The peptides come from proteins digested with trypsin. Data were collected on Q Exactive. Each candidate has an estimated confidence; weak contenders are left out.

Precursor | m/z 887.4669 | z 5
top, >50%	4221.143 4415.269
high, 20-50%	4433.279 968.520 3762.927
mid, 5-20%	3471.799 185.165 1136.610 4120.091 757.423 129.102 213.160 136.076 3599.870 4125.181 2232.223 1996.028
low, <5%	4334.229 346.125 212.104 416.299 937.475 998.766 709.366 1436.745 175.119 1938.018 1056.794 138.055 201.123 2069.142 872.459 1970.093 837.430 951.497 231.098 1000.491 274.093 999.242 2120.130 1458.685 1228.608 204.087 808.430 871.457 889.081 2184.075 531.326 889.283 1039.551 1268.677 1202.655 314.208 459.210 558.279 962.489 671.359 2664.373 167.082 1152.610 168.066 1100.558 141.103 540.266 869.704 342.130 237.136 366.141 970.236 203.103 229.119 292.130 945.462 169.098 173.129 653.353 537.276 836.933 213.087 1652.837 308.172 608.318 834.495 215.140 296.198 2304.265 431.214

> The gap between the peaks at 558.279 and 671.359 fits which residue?
The residue matching the gap of 113.080 is leucine or isoleucine (L/I), residue mass 113.084.

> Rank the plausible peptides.
1) VLTEDIYQPRAPSAEVEMTAYVILAHVTAQPAPNPEDLKR	99%

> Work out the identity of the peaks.
Imm-Y	136.08
AP-CO internal	141.10
AP internal	169.10
VT-CO internal	173.13
y1	175.12
a2	185.17
VT internal	201.12
TE-CO internal	203.10
PN internal	212.10
TE-H2O internal	213.09
b2	213.16
LT internal	215.14
DI internal	229.12
TE internal	231.10
HV internal	237.14
YQ internal	292.13
b3-H2O	296.20
AHV internal	308.17
b3	314.21
PED internal	342.13
TED internal	346.13
y3	416.30
LTED internal	459.21
y4	531.33
b5-H2O	540.27
b5	558.28
b10^2	608.32
b6-H2O	653.35
b6	671.36
y6	757.42
y15^2	836.93
y7	871.46
y16^2	872.46
b8-NH3	945.46
y8-NH3	951.50
b8	962.49
y8	968.52
y9	1039.55
y10	1136.61
y22^2	1202.66
b11-H2O	1268.68
y13	1436.75
b15-H2O	1652.84
y18	1970.09
y36^2	1996.03
y19	2069.14
b20-H2O	2184.08
y20	2232.22
y24	2664.37
y32	3471.80
y33	3599.87
y34	3762.93
y37	4120.09
y38	4221.14
y39	4334.23
p	4433.28

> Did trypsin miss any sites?
missed=2; after R10 and K39.